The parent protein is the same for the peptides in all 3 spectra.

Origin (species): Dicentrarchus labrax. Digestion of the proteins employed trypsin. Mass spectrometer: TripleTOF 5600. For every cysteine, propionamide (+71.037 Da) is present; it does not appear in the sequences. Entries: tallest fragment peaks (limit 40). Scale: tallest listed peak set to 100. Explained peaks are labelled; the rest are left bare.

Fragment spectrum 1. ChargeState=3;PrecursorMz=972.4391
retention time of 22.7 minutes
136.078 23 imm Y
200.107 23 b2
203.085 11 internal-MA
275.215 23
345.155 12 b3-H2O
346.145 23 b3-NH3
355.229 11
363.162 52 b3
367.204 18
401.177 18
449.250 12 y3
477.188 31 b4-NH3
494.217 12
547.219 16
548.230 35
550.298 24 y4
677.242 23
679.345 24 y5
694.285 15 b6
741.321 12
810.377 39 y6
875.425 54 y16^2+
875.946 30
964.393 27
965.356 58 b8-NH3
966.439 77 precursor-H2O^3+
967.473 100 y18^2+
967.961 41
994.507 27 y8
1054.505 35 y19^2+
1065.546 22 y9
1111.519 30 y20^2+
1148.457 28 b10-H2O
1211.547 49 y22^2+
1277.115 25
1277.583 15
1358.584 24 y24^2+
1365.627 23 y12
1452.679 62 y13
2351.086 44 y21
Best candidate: QAYMAENCPSPSLSGDQAALMETCKK
Match confidence: near certain, 99%

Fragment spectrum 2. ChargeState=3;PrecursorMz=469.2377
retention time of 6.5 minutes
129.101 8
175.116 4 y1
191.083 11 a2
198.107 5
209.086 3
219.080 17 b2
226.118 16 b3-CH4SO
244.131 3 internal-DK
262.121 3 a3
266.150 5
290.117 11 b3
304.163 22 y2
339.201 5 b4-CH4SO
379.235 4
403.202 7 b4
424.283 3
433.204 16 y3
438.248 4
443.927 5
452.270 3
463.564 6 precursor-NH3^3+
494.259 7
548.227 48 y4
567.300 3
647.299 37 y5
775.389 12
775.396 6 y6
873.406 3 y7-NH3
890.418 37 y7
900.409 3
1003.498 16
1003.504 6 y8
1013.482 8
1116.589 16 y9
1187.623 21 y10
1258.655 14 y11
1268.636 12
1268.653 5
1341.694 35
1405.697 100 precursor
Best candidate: M(ox)AALIDKVDEER
Match confidence: near certain, 99%

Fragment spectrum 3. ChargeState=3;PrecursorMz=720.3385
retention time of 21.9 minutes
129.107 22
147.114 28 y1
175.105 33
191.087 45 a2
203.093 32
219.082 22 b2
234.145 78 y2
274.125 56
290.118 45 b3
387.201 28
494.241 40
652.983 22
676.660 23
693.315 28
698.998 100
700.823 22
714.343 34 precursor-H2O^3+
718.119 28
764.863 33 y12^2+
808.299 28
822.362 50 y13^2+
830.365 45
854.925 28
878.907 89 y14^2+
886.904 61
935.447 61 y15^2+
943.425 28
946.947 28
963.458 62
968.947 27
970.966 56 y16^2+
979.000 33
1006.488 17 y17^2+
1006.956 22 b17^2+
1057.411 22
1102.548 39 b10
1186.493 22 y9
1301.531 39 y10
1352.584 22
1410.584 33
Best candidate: M(ox)AALIDKVDEERYDMESK
Match confidence: near certain, 99%

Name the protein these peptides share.
Troponin I2, fast skeletal type (A0A8P4K913).

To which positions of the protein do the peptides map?
QAYMAENCPSPSLSGDQAALMETCKK (30-55), MAALIDKVDEER (56-67), MAALIDKVDEERYDMESK (56-73).

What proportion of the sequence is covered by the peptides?
Coverage by residue: 44 of 163 (27%).